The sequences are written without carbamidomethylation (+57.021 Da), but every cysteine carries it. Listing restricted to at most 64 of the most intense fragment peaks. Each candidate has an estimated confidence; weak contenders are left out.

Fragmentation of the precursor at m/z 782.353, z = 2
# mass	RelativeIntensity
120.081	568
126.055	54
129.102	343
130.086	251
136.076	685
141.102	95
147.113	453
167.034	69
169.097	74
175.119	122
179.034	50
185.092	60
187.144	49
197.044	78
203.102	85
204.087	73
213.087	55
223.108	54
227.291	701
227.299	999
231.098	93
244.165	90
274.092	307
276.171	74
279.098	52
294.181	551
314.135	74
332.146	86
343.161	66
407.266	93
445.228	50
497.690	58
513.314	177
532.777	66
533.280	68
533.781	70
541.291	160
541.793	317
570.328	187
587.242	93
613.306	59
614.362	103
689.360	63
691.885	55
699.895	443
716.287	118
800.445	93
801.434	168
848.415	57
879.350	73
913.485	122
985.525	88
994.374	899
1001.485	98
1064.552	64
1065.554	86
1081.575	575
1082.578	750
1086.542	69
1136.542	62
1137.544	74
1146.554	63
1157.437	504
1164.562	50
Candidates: {"(ac)-GTRDDEYDYLFK": "99%"}
Modifications: acetylation on the N-terminus
Formula: C70H98N16O25
Theoretical neutral mass: 1562.6889 Da
Intensity explained: 40%
Bonds covered: 7 of 11
Neutral mass: 1562.691 Da
Order not fixed by the main ion series: G1-D5
Fragment ions: [(120.081, "immonium F"), (129.102, "y1-18"), (130.086, "y1-17"), (136.076, "immonium Y"), (147.113, "y1"), (276.171, "y2-18"), (294.181, "y2"), (407.266, "y3"), (497.690, "b8^2"), (570.328, "y4"), (587.242, "b5"), (716.287, "b6"), (848.415, "y6"), (879.350, "b7"), (994.374, "b8"), (1157.437, "b9")]
Apparently also in the isolation window: TETITGFQVDAVPANGQTPIQR/3 at m/z 781.74, with y1 175.119, b2 231.098, b3 332.146, b4 445.228, y4 513.314, y5 614.362, y8 913.485, y10 1081.575

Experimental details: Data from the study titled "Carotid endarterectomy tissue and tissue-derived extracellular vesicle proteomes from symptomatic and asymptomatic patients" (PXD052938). Sample organism: Homo sapiens. Digestion enzyme: trypsin. Spectra were recorded on Orbitrap Exploris 480 using HCD fragmentation.